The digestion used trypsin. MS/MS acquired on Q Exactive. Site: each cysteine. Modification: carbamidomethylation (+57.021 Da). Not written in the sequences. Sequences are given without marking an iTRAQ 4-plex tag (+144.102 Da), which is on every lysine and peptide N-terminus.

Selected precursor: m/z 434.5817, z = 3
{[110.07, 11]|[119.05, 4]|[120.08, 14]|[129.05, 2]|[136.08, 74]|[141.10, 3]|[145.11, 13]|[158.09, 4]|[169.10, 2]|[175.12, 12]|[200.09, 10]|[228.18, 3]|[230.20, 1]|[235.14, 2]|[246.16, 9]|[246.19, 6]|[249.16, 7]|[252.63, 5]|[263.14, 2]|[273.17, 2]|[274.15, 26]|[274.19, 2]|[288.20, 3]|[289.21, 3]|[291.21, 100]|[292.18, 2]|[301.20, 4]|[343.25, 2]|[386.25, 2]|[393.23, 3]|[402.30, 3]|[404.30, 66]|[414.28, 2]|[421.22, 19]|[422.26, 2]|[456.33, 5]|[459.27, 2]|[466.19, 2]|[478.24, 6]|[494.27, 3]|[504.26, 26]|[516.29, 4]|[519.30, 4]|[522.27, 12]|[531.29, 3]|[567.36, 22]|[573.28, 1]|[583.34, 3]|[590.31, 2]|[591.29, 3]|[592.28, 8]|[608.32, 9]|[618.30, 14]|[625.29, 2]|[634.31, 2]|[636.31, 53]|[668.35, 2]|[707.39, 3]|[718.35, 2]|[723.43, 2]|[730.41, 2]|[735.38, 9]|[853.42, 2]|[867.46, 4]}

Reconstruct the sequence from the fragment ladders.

From precursor m/z 434.5817 and charge 3+, the neutral mass comes to 1300.723 Da.

y series read C-terminus first; origin at water plus a proton (19.018):
y1 291.21: +272.19 = K(+144.10)
y2 404.30: +113.09 = L/I
y3 567.36: +163.06 = Y
Remaining mass between the last y ion and MH+: 734.37 = a stretch that the mass alone does not identify

From the N-terminus, the b series, with one proton (1.007) as its origin:
b1 274.15: +273.14 = E with the terminal +144.10
b2 421.22: +147.07 = F
b3 522.27: +101.05 = T
b4 636.31: +114.04 = N
b5 735.38: +99.07 = V
From the end of the b ladder to the whole peptide (MH+, less water): 548.34 = a stretch that the mass alone does not identify

The matched peptide reads EFTNVYIK and has a calculated mass of 1300.727 Da. The masses do not tell L from I, so that choice is not read from the ladders.

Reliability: high, 99%
Ion assignments:
120.08  immonium F
136.08  immonium Y
145.11  cleaved tag
235.14  internal VY-CO
246.16  a1
263.14  internal VY
274.15  b1
274.19  y1-NH3
291.21  y1
393.23  a2
404.30  y2
421.22  b2
494.27  a3
504.26  b3-H2O
522.27  b3
567.36  y3
608.32  a4
618.30  b4-H2O
636.31  b4
707.39  a5
718.35  b5-NH3
735.38  b5